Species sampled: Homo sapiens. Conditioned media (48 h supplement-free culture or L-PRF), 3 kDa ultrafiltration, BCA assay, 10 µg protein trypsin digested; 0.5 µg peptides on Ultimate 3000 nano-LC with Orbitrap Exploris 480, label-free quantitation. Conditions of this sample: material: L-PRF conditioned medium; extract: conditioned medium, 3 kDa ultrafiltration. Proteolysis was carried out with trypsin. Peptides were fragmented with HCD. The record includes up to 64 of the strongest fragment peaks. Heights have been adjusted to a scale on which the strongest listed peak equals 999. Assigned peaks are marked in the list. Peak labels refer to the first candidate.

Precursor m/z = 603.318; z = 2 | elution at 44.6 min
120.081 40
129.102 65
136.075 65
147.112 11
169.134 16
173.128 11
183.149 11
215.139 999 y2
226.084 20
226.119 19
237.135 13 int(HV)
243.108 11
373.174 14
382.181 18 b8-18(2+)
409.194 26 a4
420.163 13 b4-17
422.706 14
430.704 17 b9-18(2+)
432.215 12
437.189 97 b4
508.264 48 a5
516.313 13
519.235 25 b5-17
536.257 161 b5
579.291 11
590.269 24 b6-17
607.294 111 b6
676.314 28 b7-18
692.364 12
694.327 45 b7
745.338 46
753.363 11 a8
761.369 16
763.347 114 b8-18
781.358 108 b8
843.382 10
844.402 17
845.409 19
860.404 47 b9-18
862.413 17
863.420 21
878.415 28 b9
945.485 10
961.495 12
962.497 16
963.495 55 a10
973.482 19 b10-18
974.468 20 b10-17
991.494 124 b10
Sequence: NGQHVASSPIPV [0.98]
Modified residues: none
Molecular formula: C52H84N16O17
Calculated monoisotopic mass: 1204.6200 Da
Bond coverage: 7 of 11
Protein: Filamin-A (FLNA, P21333)
Location: 2026-2037
Protein's organism: Homo sapiens
Termini: one end was not made by the enzyme